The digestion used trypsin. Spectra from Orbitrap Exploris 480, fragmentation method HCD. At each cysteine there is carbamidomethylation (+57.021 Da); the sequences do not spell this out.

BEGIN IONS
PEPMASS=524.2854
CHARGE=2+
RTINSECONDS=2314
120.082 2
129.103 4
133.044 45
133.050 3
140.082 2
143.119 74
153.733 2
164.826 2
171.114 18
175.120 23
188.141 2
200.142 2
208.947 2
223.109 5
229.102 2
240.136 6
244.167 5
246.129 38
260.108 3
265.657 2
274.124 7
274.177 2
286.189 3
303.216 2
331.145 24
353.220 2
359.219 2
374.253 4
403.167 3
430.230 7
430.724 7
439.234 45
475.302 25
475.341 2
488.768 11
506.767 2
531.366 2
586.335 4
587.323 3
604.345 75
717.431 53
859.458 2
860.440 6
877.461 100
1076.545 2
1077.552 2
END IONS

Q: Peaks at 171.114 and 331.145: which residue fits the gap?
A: A difference of 160.031 is observed; it matches cysteine (C) with carbamidomethylation, residue mass 160.031.

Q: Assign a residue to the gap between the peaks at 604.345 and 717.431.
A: The step is 113.086; leucine or isoleucine (L/I) has residue mass 113.084 and matches it.

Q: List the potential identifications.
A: AVCIETAKR
Estimated confidence: 99%
Could also be: none

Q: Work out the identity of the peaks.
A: immonium C(cam) at 133.044, a2 at 143.119, b2 at 171.114, y1 at 175.120, internal AK at 200.142, internal CI-CO at 246.129, internal VC at 260.108, internal CI at 274.124, y2-NH3 at 286.189, y2 at 303.216, b3 at 331.145, y6 2+ at 359.219, y3 at 374.253, internal CIE at 403.167, y7-H2O 2+ at 430.230, y7-NH3 2+ at 430.724, y7 2+ at 439.234, y4 at 475.302, y8 2+ at 488.768, y5-H2O at 586.335, y5-NH3 at 587.323, y5 at 604.345, y6 at 717.431, y7-H2O at 859.458, y7-NH3 at 860.440, y7 at 877.461

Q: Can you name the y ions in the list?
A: y1, y2, y3, y4, y5, y6, y7 and y8.

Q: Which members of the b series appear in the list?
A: b2 and b3.

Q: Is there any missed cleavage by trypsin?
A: 1, C-terminal to K8.

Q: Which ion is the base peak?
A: The signal at m/z 877.461 is annotated y7: the last 7 residues (CIETAKR), charge 1+.